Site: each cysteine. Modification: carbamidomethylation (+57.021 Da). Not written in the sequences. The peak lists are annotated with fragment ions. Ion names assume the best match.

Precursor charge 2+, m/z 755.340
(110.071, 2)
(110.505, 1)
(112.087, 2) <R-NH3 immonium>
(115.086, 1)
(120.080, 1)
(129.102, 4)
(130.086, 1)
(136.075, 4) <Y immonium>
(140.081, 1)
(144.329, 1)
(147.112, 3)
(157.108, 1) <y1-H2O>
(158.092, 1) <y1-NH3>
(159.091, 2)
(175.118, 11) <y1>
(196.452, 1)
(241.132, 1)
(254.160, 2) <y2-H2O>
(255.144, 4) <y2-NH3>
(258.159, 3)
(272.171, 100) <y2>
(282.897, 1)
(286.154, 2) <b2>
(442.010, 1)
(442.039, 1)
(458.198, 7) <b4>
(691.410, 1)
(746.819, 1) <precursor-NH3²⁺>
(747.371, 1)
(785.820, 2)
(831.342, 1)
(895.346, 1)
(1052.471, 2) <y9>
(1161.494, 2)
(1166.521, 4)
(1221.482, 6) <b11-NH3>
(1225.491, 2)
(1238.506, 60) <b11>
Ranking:
#1 REGDIASCYADPR | 90%
Modified residues: only the fixed ones; Monoisotopic mass: 1508.6678 Da; Matched intensity: 83%; Protein match: UDP-glucose 4-epimerase (GALE, A0A671YU19); Order not shown by the fragments: R1-E2, G3-D4, I5-D11

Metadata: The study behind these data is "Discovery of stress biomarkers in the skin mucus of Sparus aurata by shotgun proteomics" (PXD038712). The sample was sourced from Sparus aurata. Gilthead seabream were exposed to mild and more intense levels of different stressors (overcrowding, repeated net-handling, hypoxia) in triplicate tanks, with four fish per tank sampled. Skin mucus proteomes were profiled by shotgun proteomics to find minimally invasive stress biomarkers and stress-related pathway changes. Protease used: trypsin. These spectra were measured on Q Exactive.